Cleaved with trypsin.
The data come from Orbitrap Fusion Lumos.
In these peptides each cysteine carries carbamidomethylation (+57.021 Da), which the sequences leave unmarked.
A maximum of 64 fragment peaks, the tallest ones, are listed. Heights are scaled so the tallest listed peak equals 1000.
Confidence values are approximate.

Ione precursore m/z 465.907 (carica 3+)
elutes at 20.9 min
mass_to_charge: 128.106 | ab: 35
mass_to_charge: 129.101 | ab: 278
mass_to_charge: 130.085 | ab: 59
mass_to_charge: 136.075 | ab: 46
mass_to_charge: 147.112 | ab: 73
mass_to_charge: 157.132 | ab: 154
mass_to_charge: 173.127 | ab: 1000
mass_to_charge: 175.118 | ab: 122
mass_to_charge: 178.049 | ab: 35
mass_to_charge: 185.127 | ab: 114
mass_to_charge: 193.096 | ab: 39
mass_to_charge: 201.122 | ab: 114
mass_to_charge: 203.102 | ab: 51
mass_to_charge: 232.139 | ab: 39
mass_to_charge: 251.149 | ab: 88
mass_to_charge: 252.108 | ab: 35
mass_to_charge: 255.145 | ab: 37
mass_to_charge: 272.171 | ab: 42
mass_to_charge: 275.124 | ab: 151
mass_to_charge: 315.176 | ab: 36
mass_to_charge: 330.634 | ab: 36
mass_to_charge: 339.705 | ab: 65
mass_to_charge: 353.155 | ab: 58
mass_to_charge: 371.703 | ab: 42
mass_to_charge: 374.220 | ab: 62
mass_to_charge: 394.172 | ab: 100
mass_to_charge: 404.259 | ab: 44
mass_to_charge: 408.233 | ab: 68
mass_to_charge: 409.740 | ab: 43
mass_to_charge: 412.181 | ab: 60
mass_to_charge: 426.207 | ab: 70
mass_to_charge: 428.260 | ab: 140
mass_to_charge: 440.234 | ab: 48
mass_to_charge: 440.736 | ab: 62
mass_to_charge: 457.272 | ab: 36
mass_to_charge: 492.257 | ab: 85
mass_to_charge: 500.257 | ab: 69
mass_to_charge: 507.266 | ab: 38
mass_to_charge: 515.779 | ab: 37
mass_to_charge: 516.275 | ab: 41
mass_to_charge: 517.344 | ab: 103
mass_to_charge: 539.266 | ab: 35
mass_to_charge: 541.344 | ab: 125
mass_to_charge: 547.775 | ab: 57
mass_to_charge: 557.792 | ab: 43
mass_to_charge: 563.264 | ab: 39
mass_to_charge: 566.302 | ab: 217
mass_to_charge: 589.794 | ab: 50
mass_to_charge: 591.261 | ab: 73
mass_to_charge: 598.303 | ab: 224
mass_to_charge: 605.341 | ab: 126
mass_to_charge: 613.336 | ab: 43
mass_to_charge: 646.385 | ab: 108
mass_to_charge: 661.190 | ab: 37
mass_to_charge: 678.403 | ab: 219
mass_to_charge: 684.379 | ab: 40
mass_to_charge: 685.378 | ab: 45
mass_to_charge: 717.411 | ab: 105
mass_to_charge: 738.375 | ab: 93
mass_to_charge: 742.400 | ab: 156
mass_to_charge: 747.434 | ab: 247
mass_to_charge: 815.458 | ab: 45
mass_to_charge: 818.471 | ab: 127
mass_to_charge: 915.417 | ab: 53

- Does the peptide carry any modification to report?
  Yes. To report: oxidation on M10.

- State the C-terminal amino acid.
  Residue: arginine (R).

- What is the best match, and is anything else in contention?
  SLTTNHHIIM(+15.99)GR [firm]

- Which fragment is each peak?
  - 175.12: y1
- 232.14: y2
- 492.26: y4
- 605.34: y5
- 742.40: y6
- 371.70: y6(2+)
- 440.23: y7(2+)
- 547.78: y9(2+)
- 598.30: y10(2+)
- 201.12: b2
- 315.18: y3-CH4SO
- 428.26: y4-CH4SO
- 541.34: y5-CH4SO
- 678.40: y6-CH4SO
- 339.71: y6-CH4SO(2+)
- 815.46: y7-CH4SO
- 408.23: y7-CH4SO(2+)
- 515.78: y9-CH4SO(2+)
- 539.27: y9-NH3(2+)
- 566.30: y10-CH4SO(2+)
- 173.13: a2
- 353.16: internal-TNH
Probable co-eluting peptide: LATELTKR (2+, m/z 466.28): b2 185.13, y3 404.26, y4 517.34, y5 646.39, y6 747.43, y7 818.47